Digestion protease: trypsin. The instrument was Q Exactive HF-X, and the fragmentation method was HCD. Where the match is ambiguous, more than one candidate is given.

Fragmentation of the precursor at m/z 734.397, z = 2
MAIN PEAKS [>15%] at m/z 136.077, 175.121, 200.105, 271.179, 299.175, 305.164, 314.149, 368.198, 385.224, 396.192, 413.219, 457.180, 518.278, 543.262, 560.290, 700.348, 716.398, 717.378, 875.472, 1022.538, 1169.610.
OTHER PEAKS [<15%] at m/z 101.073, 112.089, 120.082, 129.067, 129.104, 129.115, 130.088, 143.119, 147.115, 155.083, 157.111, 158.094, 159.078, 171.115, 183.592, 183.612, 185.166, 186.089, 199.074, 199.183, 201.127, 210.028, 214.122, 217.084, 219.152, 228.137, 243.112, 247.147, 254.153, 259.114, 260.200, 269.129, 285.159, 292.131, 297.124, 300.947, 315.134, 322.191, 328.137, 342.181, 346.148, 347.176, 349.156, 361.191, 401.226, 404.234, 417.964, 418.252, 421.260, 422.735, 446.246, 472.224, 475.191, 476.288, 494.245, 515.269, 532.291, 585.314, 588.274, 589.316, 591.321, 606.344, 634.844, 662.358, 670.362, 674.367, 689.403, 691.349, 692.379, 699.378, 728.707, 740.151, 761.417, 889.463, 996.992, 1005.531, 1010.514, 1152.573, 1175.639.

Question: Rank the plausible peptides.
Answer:
1) GAAVFFNVADSNKK - fairly high, 90%

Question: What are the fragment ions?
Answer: {"a_2": 101.073, "immonium F": 120.082, "b_2": 129.067, "y_1-H2O": 129.104, "y_1-NH3": 130.088, "y_1": 147.115, "b_3": 200.105, "a_4": 271.179, "b_4": 299.175, "a_5": 418.252, "b_5": 446.246, "y_4": 476.288, "y_10^2+": 585.314, "y_5": 591.321, "y_11^2+": 634.844, "y_6": 662.358, "y_12^2+": 670.362, "y_7": 761.417, "y_8": 875.472, "y_9": 1022.538, "y_10-NH3": 1152.573, "y_10": 1169.610}

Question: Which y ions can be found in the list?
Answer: y1, y4, y5, y6, y7, y8, y9, y10, y11 and y12.

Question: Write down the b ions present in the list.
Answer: b2, b3, b4 and b5.

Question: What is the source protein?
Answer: Leucine--tRNA ligase (leuS, A0AB35FZN8, Leuconostoc gelidum), residues 227 to 240.

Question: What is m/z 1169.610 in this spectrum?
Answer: What appears at m/z 1169.610 is y_10, namely the last 10 residues (FFNVADSNKK), charge 1+.